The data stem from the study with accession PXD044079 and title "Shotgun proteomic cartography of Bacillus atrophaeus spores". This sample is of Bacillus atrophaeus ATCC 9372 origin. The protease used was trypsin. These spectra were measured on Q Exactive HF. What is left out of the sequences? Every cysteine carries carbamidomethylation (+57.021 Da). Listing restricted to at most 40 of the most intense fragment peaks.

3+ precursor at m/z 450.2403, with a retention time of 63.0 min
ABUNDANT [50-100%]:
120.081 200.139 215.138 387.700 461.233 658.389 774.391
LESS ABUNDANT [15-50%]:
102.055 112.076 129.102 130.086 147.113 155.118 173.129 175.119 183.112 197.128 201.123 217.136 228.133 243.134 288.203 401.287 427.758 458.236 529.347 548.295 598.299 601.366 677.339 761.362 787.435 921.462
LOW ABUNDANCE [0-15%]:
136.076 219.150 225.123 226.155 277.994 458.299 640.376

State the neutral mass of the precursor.
That works out to 1347.699 Da: (m/z − 1.00728) × 3.

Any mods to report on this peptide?
No reportable modification.

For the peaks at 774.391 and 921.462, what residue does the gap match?
The peaks are 147.071 apart, matching phenylalanine (F) with residue mass 147.068.

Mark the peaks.
102.06: E immonium | 120.08: F immonium | 173.13: internal TV-CO | 175.12: y1 | 183.11: internal TV-H2O | 197.13: internal LT-H2O | 200.14: a2 | 201.12: internal TV | 215.14: internal LT | 228.13: b2 | 387.70: y6++ | 461.23: y7++ | 548.30: y4 | 677.34: y5 | 774.39: y6 | 921.46: y7

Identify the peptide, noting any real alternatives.
NLTVFPENMKR
Reliability: 0.99

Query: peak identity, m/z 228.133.
The m/z 228.133 peak is b2, meaning the first 2 residues (NL), charge 1+.

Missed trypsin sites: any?
1, after K10.

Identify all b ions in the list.
b2.

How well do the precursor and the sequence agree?
Theory gives m/z 450.2396; the error is then +1.6 ppm.